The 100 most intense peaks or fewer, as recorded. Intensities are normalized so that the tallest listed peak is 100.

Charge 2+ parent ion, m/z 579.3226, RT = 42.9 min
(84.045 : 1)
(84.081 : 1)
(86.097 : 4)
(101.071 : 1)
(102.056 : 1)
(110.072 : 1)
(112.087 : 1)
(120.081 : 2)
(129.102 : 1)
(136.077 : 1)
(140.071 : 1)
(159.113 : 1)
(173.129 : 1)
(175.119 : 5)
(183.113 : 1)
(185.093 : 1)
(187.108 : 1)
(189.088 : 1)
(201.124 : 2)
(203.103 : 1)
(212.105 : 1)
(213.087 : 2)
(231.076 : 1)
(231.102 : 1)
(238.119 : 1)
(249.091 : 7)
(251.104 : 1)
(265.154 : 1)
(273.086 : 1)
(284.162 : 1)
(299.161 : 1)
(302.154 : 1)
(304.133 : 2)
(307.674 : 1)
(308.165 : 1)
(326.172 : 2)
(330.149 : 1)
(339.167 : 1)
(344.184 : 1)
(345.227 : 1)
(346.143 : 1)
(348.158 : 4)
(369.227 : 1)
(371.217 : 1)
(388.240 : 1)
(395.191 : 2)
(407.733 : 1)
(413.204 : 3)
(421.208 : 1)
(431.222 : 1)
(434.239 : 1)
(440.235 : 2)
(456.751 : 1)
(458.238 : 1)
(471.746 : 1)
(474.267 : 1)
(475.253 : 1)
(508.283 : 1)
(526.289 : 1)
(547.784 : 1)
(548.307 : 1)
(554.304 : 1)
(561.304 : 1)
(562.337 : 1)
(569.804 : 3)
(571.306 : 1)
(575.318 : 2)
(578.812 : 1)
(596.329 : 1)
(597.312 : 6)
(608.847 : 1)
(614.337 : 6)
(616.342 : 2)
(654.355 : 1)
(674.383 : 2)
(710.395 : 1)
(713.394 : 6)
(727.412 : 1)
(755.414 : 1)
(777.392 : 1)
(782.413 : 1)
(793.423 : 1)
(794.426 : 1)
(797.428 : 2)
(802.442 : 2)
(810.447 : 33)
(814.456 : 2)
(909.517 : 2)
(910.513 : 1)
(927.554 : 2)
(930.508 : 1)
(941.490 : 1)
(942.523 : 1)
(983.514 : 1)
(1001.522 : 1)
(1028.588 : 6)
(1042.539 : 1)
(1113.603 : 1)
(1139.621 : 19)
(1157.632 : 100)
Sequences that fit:
1) ETLSLPEGRR: probable, 90%
Modifications: none | Precursor error: +9.2 ppm | Matched intensity: 54% | Bonds covered: 7 of 9 | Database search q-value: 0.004 | Protein match: Glycogenin-2 (GYG2, O15488) | Location: 365-374 | Organism: Homo sapiens
Explained peaks: 84.05 = imm(E-H2O), 86.10 = imm(L/I), 102.06 = a1+, 112.09 = imm(R-NH3), 175.12 = y1+, 203.10 = a2+, 213.09 = b2-H2O+, 231.10 = b2+, 299.16 = y5-NH3++, 307.67 = y5++, 326.17 = b3-H2O+, 344.18 = b3+, 371.22 = y3-NH3+, 388.24 = y3+, 407.73 = y7++, 413.20 = b4-H2O+, 431.22 = b4+, 526.29 = b5-H2O+, 596.33 = y5-H2O+, 597.31 = y5-NH3+, 614.34 = y5+, 710.40 = y6-NH3+, 727.41 = y6+, 797.43 = y7-NH3+, 814.46 = y7+, 909.52 = y8-H2O+, 910.51 = y8-H2O+ iso1, 927.55 = y8+, 983.51 = b9+, 1028.59 = y9+, 1157.63 = prec+

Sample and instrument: The sample was sourced from Homo sapiens. The sample: extract: MHC class I immunoprecipitated peptides. Which protease was used? None; the peptides were measured undigested. The data come from orbitrap.